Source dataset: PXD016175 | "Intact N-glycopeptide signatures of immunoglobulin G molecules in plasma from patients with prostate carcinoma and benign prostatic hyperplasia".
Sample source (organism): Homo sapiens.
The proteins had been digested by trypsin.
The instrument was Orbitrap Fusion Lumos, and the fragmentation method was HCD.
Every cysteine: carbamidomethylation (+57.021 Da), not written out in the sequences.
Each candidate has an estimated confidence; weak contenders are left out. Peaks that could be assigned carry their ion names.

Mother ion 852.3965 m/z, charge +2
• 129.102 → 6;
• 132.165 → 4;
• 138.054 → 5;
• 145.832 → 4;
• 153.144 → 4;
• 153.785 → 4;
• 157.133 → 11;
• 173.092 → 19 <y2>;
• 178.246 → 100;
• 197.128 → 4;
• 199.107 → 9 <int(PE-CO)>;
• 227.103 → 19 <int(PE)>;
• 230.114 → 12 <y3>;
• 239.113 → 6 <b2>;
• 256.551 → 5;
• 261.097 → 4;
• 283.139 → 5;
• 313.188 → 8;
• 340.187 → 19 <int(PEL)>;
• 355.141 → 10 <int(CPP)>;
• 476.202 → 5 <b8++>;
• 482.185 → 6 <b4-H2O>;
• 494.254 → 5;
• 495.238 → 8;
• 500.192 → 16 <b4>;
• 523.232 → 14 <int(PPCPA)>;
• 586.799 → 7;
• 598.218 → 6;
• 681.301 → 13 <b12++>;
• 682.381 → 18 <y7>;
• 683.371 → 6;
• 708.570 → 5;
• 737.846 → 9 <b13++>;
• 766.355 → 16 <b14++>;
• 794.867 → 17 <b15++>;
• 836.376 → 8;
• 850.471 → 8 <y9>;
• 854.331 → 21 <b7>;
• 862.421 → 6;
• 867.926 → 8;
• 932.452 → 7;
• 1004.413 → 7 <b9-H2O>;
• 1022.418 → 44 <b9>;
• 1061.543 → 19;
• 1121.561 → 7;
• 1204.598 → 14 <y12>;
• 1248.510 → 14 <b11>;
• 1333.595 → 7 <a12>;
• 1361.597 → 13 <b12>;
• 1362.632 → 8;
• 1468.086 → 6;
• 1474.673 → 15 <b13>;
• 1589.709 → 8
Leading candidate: THTCPPCPAPELLGGP - 0.99
Mods: only the fixed ones | Calculated mass: 1702.7807 Da | Backbone bonds with an ion: 10 of 15 | Peptide ends: one end was not made by the enzyme